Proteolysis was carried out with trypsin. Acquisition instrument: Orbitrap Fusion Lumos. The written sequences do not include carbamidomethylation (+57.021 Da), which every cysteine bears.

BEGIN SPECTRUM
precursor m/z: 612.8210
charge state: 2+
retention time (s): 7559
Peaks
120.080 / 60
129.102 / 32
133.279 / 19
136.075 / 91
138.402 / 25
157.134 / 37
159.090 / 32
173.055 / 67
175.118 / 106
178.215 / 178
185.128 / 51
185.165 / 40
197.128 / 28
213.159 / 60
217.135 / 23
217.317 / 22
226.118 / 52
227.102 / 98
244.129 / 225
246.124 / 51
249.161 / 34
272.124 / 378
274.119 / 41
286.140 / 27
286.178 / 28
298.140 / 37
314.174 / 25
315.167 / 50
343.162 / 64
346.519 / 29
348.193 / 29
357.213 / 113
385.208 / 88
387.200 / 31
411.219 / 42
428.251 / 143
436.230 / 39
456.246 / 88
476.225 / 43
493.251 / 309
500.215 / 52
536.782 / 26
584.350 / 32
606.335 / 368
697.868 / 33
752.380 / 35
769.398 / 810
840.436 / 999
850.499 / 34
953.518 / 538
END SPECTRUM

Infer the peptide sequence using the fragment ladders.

Precursor (2+) at m/z 612.8210: neutral mass 1223.627 Da.

The y ladder begins at 19.018 (water plus a proton) and is read from the C-terminus:
y1 175.118: +156.100 = R
y3 436.230: +261.112 = perhaps F + N (order unknown)
y4 493.251: +57.021 = G
y5 606.335: +113.084 = L/I
y6 769.398: +163.063 = Y
y7 840.436: +71.038 = A
y8 953.518: +113.082 = L/I
End of the y ladder to MH+: 271.12 = perhaps D + R (order unknown)

b-ion series, N-terminus onward, starting at 1.007 (a proton):
b2 173.055: +172.048 = perhaps D + G (order unknown)
b3 272.124: +99.069 = V
b4 385.208: +113.084 = L/I
b5 456.246: +71.038 = A

Combined: [172.048]VLAYLG[261.112]R. These steps give only the mass of each gap. L = Leu or Ile.

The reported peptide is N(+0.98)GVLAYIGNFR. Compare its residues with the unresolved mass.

172.048: N(+0.98)G, 172.048 by calculation
261.112: NF, 261.111 by calculation
Total: 1223.630 Da calculated, 1223.627 Da from the precursor.

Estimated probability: 98%
Labelled peaks:
- 120.080: Imm-F
- 136.075: Imm-Y
- 157.134: internal-LA-CO
- 173.055: b2
- 175.118: y1
- 185.128: internal-LA
- 185.165: internal-VL-CO
- 213.159: internal-VL
- 244.129: a3
- 272.124: b3
- 348.193: internal-LAY
- 357.213: a4
- 385.208: b4
- 428.251: a5
- 436.230: y3
- 456.246: b5
- 476.225: y4-NH3
- 493.251: y4
- 606.335: y5
- 769.398: y6
- 840.436: y7
- 953.518: y8